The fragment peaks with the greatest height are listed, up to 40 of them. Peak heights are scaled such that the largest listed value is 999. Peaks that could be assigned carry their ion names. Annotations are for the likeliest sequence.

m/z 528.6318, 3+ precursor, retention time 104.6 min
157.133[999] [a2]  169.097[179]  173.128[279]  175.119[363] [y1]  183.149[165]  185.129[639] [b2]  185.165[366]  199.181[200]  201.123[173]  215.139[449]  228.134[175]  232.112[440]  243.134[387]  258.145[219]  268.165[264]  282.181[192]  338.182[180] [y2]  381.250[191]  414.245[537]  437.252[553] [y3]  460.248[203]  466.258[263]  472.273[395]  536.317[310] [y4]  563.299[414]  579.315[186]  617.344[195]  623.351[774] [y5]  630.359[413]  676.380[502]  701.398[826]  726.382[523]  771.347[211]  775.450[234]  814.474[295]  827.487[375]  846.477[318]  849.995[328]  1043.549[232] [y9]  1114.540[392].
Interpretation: ALIDKGYSLSVVYR [very strong]
Modifications: none
Mass error: +1.1 ppm
Share of listed intensity explained: 28%
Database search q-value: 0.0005
From protein: Dehydrogenase (udh, O67126)
Neutral mass: 1582.874 Da
Order taken from the database: A1-L2, I3-K5, G6-L9

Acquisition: Species sampled: Aquifex aeolicus. Conditions of this sample: strain: VF5; material: cells; medium: SME mineral medium with H2/CO2 and thiosulfate; time: late exponential phase; extract: soluble fraction. The protease here was trypsin. Peptides were fragmented with HCD and the spectra were recorded on Q Exactive.